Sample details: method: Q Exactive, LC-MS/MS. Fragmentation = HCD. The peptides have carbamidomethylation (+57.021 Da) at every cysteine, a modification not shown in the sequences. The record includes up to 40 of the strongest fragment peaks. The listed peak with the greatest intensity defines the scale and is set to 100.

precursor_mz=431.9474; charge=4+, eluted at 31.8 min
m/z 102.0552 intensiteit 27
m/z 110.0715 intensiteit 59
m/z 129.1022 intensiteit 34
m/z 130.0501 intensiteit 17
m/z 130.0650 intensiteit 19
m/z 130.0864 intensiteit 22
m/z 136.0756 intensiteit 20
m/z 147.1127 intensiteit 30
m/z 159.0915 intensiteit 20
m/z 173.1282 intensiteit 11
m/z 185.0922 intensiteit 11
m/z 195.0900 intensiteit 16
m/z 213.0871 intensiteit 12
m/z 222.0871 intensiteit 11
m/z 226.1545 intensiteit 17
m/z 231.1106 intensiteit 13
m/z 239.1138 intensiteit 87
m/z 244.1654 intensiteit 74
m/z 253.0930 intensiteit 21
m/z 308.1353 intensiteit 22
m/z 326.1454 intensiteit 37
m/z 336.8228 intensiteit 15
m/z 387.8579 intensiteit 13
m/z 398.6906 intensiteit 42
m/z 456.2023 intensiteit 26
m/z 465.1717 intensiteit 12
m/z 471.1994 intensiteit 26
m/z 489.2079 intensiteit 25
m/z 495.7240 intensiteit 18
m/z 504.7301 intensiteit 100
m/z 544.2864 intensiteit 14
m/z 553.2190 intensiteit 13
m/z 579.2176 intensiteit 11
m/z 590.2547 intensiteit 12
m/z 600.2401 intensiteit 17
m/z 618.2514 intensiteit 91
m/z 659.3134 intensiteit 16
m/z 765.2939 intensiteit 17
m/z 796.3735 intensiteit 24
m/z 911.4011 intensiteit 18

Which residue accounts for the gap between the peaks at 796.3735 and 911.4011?
gap=115.0276; residue=aspartate (D); residue mass=115.0269

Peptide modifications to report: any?
No, none to report.

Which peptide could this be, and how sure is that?
1. THSYEVPDHDNWPK (confidence 99%)

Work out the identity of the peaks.
102.0552 [imm E], 110.0715 [imm H], 129.1022 [y1-H2O], 130.0864 [y1-NH3], 136.0756 [imm Y], 147.1127 [y1], 159.0915 [imm W], 185.0922 [internal PD-CO], 213.0871 [internal PD], 226.1545 [y2-H2O], 239.1138 [b2], 244.1654 [y2], 253.0930 [internal DH], 308.1353 [b3-H2O], 326.1454 [b3], 336.8228 [y8+++], 398.6906 [y6++], 456.2023 [y7++], 465.1717 [internal PDHD], 471.1994 [b4-H2O], 489.2079 [b4], 495.7240 [y8-H2O++], 504.7301 [y8++], 544.2864 [y4], 553.2190 [internal HDNW], 579.2176 [internal PDHDN], 590.2547 [a5], 600.2401 [b5-H2O], 618.2514 [b5], 659.3134 [y5], 765.2939 [internal PDHDNW], 796.3735 [y6], 911.4011 [y7]

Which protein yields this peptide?
Peroxisomal trans-2-enoyl-CoA reductase (PECR, Q9BY49), residues 269 to 282.

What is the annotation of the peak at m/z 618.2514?
m/z 618.2514 represents b5, namely the first 5 residues (THSYE), charge 1+.

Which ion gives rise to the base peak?
Ion: y8++. m/z: 504.7301. Corresponds to the last 8 residues (PDHDNWPK), charge 2+.

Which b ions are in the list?
b2, b3, b4 and b5.